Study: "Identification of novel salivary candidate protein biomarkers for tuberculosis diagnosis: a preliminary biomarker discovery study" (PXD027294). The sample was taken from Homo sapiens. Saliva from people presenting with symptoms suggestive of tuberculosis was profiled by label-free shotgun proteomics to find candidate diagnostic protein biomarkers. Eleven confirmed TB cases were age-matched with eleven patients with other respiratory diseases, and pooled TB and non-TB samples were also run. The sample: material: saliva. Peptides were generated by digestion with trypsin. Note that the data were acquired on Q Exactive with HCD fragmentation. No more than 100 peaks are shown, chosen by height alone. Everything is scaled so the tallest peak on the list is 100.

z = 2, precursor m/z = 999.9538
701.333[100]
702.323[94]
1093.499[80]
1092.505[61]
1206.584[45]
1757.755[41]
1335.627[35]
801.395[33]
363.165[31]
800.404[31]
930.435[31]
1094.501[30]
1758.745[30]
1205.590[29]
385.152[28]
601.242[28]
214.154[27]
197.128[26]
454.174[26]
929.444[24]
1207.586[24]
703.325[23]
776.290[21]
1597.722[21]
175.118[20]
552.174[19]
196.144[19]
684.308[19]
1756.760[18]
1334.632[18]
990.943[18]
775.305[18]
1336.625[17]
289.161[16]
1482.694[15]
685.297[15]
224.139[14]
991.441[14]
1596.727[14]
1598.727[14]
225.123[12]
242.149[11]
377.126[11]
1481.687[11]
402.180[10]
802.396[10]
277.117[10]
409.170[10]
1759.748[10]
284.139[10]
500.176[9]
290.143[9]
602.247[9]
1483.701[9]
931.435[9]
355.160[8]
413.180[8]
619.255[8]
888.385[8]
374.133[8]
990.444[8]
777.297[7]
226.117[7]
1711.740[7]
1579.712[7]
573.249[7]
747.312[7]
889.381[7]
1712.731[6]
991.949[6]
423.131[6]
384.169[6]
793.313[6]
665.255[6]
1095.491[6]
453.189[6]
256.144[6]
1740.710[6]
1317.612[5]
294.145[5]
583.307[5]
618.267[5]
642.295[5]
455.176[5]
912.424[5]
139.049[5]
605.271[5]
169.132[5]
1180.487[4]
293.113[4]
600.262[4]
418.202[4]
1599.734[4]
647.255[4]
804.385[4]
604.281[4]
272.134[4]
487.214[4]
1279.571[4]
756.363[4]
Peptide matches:
1. QLC(cam)S(fo)FEIYEVPWEDR - 0.90
Chemical formula: C90H127N21O29S
Monoisotopic mass: 1997.8829 Da
Cleavages seen: 12 of 14
Protein: Cystatin-S (CST4, P01036)
Residues: 116-130
Organism: Homo sapiens
Peak labels:
702.323	y5+
1093.499	y8+
1206.584	y9+
1757.755	y13+
1335.627	y10+
801.395	y6+
930.435	y7+
1094.501	y8+ iso1
1758.745	y13+ iso1
385.152	b3-NH3+
214.154	a2+
197.128	internal VP
1207.586	y9+ iso1
703.325	y5+ iso1
776.290	b6-NH3+
1597.722	y12+
175.118	y1+
552.174	internal C(cam)S(fo)FE
684.308	y5-H2O+
990.943	precursor-H2O++
775.305	b6-H2O+
1336.625	y10+ iso1
1482.694	y11+
685.297	y5-NH3+
224.139	b2-H2O+
991.441	precursor-H2O++ iso1
1598.727	y12+ iso1
225.123	b2-NH3+
242.149	b2+
402.180	b3+
802.396	y6+ iso1
277.117	internal FE
1759.748	y13+ iso2
284.139	internal PW
290.143	y2+
1483.701	y11+ iso1
931.435	y7+ iso1
777.297	b6-NH3+ iso1
1579.712	y12-H2O+
991.949	precursor-H2O++ iso2
384.169	b3-H2O+
256.144	internal PW-CO
1317.612	y10-H2O+
912.424	y7-H2O+
605.271	y4+
169.132	internal VP-CO
293.113	internal YE
1599.734	y12+ iso2
647.255	b5-NH3+
272.134	y2-H2O+
1279.571	b10-H2O+